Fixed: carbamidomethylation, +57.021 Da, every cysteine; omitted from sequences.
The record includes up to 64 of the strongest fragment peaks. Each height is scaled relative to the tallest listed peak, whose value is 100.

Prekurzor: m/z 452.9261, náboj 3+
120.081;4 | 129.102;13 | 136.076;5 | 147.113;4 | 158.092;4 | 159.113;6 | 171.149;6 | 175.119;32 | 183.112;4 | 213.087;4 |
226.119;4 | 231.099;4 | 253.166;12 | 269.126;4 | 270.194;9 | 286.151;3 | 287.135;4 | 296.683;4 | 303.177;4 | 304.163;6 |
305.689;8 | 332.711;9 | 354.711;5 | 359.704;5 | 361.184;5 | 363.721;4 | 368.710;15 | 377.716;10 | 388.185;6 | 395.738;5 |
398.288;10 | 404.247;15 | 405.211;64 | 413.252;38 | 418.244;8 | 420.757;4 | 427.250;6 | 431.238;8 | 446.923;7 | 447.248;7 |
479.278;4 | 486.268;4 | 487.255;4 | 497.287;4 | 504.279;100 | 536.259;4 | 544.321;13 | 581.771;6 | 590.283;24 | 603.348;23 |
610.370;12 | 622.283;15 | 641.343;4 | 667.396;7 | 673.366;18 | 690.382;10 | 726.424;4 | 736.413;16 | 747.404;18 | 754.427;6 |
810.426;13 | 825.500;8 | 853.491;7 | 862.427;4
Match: IRKPDGSVVTER
Match probability: 99%
PTMs: none
Elemental formula: C57H101N19O19
Calculated monoisotopic mass: 1355.7521 Da
Precursor error: +3.2 ppm
Matched intensity: 64%
Bond coverage: 10 of 11
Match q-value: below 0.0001
Protein's organism: Zalophus californianus
Precursor neutral mass: 1355.756 Da
Peak annotations:
ion	m/z
y1	175.119
y2	304.163
y3	405.211
y4	504.279
y5	603.348
y6	690.382
y7	747.404
y8	862.427
b2	270.194
b3	398.288
b5	610.370
b5^2+	305.689
b6	667.396
b7	754.427
b7^2+	377.716
b8	853.491
b8^2+	427.250
y1-NH3	158.092
y2-H2O	286.151
y2-NH3	287.135
y3-NH3	388.185
y4-H2O	486.268
y4-NH3	487.255
b2-NH3	253.166
b5-H2O^2+	296.683
b7-H2O	736.413
b7-H2O^2+	368.710
b8-H2O^2+	418.244
a7	726.424
a8	825.500
p-H2O^3+	446.923
p-NH3^3+	447.248
int(PD)	213.087
int(TE)	231.099
int(RKPD)	497.287
Further peaks fit a co-eluting peptide: IGDNM[+15.9949]HELQQR/3 at m/z 452.88, with y2 303.177, y3 431.238, y4 544.321, y5 673.366, y6 810.426

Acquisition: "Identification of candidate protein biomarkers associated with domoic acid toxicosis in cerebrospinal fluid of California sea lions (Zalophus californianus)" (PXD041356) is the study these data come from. The sample was prepared from Zalophus californianus. Recorded for this sample: material: cerebrospinal fluid; setting: stranded animals in rehabilitation, collected post-mortem. Peptides were generated by digestion with trypsin. Acquisition instrument: Orbitrap Fusion Lumos.